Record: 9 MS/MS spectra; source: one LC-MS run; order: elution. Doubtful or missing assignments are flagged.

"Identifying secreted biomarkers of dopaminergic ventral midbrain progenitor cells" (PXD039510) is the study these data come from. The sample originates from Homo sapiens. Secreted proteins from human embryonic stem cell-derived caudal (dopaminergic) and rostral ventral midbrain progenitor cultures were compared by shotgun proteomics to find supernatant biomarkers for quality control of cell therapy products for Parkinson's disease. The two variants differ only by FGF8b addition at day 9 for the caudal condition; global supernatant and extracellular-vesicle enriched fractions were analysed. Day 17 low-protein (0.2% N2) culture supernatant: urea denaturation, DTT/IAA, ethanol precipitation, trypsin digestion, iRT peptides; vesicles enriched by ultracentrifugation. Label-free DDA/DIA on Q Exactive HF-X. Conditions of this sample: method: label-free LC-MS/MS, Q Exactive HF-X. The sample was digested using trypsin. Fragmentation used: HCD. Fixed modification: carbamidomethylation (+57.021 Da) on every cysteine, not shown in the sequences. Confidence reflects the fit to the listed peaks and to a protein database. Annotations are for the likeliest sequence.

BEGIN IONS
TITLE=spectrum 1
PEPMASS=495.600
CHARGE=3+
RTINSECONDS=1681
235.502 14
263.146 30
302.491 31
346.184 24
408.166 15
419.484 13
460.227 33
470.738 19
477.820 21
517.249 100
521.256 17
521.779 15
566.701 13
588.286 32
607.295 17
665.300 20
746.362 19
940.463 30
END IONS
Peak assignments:
346.184 y4
460.227 y6 +GG
517.249 y7 +G
588.286 y8 +A
746.362 y10 +GT
Putative IDs:
- LKPLTGEGTAGGGGGGR, 0.90
Modified residues: none
Explained intensity: 45%
Source protein: Growth/differentiation factor 11 (GDF11, O95390)
Residues: 200-216

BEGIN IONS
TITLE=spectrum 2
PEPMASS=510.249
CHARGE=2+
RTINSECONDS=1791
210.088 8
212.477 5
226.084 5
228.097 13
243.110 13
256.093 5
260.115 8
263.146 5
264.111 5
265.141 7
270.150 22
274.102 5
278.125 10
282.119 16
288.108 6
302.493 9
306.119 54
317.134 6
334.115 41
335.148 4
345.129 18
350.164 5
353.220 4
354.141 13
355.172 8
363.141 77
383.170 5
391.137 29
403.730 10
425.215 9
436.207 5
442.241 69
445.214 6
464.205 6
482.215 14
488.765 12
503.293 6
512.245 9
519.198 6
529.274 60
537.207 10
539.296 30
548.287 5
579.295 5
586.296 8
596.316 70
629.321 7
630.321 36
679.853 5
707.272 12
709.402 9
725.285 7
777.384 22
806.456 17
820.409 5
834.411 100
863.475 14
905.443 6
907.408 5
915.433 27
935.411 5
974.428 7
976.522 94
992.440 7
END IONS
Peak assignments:
529.274 y4
265.141 y4^2+
630.321 y5 +T
777.384 y6 +F
834.411 y7 +G
905.443 y8 +A
243.110 b3 +NAG
512.245 y4-NH3
226.084 b3-NH3
Putative IDs:
- NAGFTPQER, 0.99
Modified residues: none
Explained intensity: 23%
Source protein: DNA repair nuclease/redox regulator APEX1 (APEX1, P27695)
Residues: 229-237

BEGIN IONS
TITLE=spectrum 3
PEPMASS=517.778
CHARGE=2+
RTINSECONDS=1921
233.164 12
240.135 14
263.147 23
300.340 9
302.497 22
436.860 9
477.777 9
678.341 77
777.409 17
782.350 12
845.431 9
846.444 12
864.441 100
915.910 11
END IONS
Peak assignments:
678.341 y6
777.409 y7 +V
864.441 y8 +S
846.444 y8-H2O
240.135 b3-H2O
Putative IDs:
- AVSVSSTEVR, 0.90
Modified residues: none
Explained intensity: 65%
Source protein: Immunoglobulin superfamily DCC subclass member 3 (IGDCC3, Q8IVU1)
Residues: 432-441

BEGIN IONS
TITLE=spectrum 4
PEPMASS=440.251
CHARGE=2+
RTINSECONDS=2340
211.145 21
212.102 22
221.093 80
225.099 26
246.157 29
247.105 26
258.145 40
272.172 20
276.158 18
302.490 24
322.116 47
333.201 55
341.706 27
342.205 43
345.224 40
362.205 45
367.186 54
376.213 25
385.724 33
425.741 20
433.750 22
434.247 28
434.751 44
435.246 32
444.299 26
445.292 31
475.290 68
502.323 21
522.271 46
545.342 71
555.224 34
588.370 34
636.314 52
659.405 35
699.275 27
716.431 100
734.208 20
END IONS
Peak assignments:
362.205 y3 +SQK
475.290 y4 +L
588.370 y5 +I
659.405 y6 +A
716.431 y7 +G
221.093 b2 +YG
258.145 y2-NH3
Putative IDs:
- YGAILSQK, 0.99
Modified residues: none
Explained intensity: 29%
Source protein: Protogenin (PRTG, Q2VWP7)
Residues: 119-126

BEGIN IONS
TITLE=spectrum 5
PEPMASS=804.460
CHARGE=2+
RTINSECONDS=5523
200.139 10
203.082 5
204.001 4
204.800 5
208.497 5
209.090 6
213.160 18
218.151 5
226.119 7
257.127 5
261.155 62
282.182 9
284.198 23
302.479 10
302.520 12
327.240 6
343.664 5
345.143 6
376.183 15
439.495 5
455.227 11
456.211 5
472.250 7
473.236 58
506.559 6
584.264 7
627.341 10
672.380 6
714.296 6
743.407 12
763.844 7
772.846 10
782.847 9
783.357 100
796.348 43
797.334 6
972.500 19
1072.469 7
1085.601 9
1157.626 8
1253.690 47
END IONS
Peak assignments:
672.380 y6
743.407 y7 +A
972.500 y9 +TQ
1085.601 y10 +I
1253.690 y12 +PA
627.341 y12^2+
213.160 b2 +VL
284.198 b3 +A
282.182 int PAI
Putative IDs:
- VLAAPAITQAPEALSR, 0.90
Modified residues: none
Explained intensity: 25%
Source protein: Immunoglobulin superfamily DCC subclass member 4 (IGDCC4, Q8TDY8)
Residues: 331-346

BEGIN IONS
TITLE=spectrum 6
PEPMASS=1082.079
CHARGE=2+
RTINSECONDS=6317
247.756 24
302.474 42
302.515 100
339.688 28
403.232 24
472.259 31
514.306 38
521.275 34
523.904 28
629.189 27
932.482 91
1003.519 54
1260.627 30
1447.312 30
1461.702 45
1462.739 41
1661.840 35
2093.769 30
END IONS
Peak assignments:
521.275 y5
932.482 y9
1003.519 y10 +A
1661.840 y17
403.232 b4
Putative IDs:
- LFAAVSITTGQAAPSQVSGVMK, 0.60
- something else, 0.40

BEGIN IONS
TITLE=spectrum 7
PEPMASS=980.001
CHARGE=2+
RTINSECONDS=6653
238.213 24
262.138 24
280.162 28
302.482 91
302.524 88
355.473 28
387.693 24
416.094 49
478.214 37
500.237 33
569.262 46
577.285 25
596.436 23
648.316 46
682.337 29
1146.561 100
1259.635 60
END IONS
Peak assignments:
262.138 y2 +DK
478.214 y4 +TD
577.285 y5 +V
648.316 y6 +A
1146.561 y11
1259.635 y12 +L
500.237 b5
280.162 b3-H2O
569.262 b6-H2O
682.337 b7-H2O
Putative IDs:
- SPLSDSILGEQALAVTDDK, 0.90
Modified residues: none
Explained intensity: 57%
Source protein: Transmembrane protein 132A (TMEM132A, Q24JP5)
Residues: 615-633

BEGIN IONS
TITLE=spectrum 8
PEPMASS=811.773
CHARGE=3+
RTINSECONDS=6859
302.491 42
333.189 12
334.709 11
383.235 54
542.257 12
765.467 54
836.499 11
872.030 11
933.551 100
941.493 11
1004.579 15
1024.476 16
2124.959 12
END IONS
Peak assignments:
334.709 y6^2+
765.467 y7 +P
383.235 y7^2+
836.499 y8 +A
933.551 y9 +P
1004.579 y10 +A
542.257 b7-H2O
Putative IDs:
- GASSASVPTLASTLGEAPAPPPLSVR, 0.60
- something else, 0.40

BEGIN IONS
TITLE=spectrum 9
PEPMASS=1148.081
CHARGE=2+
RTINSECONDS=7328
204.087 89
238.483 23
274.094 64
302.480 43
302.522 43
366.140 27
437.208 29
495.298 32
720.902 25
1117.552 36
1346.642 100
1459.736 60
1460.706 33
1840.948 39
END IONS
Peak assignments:
1117.552 y9
1346.642 y11 +TQ
1459.736 y12 +I
1840.948 y16
437.208 b4-H2O
Putative IDs:
- EPLDPNGIITQYEISYSSIR, 0.60
- something else, 0.40